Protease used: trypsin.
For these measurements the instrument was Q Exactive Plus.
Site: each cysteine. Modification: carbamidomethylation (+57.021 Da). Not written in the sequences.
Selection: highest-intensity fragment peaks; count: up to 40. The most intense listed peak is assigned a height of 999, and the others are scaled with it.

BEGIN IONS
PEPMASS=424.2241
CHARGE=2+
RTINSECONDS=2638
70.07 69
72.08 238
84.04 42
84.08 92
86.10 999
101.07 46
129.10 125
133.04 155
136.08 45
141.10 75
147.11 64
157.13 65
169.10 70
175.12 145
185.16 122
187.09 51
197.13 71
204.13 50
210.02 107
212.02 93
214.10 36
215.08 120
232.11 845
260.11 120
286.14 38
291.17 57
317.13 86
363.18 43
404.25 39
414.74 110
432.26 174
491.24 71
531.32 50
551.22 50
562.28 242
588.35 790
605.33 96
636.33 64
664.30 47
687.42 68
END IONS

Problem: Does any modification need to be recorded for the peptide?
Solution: None.

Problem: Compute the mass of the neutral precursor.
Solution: Result 846.434 Da; calc: (m/z − 1.00728) × 2.

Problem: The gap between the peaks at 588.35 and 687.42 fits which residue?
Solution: Delta = 99.07; match: valine (V) (residue mass 99.07).

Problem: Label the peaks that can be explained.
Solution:
y1 175.12
y4 432.26
y5 531.32
y6 588.35
y7 687.42
b2 260.11
b3 317.13
a1 133.04
a2 232.11
imm. V 72.08

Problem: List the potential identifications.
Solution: CVGVSVAR, 90%

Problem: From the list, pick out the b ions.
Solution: b2 and b3.

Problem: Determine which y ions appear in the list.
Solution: y1, y4, y5, y6 and y7.